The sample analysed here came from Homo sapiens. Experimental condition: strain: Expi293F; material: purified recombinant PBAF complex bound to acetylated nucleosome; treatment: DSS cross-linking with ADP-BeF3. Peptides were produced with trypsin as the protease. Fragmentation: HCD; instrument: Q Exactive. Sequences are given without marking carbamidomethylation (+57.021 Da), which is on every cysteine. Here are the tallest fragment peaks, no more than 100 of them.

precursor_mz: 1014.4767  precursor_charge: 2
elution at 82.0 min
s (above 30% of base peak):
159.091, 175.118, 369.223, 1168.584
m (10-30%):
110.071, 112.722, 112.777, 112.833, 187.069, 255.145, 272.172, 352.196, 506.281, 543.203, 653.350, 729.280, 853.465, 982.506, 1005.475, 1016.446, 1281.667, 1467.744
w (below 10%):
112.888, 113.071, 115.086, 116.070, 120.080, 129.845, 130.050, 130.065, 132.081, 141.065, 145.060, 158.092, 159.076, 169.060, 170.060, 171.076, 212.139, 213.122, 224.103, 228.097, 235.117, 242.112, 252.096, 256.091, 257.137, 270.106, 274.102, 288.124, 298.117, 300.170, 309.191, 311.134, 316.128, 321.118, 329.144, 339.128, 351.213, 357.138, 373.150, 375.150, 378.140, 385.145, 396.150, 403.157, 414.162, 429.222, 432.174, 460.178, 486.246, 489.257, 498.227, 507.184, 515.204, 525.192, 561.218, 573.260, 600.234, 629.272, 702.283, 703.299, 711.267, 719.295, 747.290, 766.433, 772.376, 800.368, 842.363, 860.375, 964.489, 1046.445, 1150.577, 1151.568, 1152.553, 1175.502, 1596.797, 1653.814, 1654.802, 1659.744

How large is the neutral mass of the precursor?
2026.939 Da, which is the difference m/z − 1.00728 multiplied by 2.

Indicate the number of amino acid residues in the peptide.
It contains 17 residues.

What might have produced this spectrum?
EGTSGEWIWESLFHPPR (firm, 99%)

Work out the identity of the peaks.
110.07: immonium H, 120.08: immonium F, 145.06: internal SG, 158.09: y1-NH3, 159.08: a2, 159.09: immonium W, 169.06: b2-H2O, 175.12: y1, 187.07: b2, 235.12: internal HP, 255.15: y2-NH3, 256.09: internal SGE-H2O, 270.11: b3-H2O, 272.17: y2, 274.10: internal SGE, 298.12: internal EW-H2O, 300.17: internal WI, 316.13: internal EW, 351.21: y3-H2O, 352.20: y3-NH3, 357.14: b4-H2O, 369.22: y3, 373.15: internal GEW, 375.15: b4, 403.16: internal WES, 414.16: b5-H2O, 432.17: b5, 460.18: internal SGEW, 486.25: internal WIW, 489.26: y4-NH3, 506.28: y4, 543.20: b6-H2O, 561.22: b6, 653.35: y5, 719.30: a7, 729.28: b7-H2O, 747.29: b7, 766.43: y6, 842.36: b8-H2O, 853.47: y7, 860.38: b8, 964.49: y8-H2O, 982.51: y8, 1005.48: precursor-H2O(2+), 1046.45: b9, 1150.58: y9-H2O, 1151.57: y9-NH3, 1168.58: y9, 1175.50: b10, 1281.67: y10, 1467.74: y11, 1596.80: y12, 1653.81: y13, 1659.74: b14

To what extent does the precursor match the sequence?
The mass error is -7.3 ppm, as the calculated m/z is 1014.4841.

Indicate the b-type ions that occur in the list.
b2, b4, b5, b6, b7, b8, b9, b10 and b14.

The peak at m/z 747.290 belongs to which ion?
The ion observed at m/z 747.290 is b7. It represents the first 7 residues (EGTSGEW), charge 1+.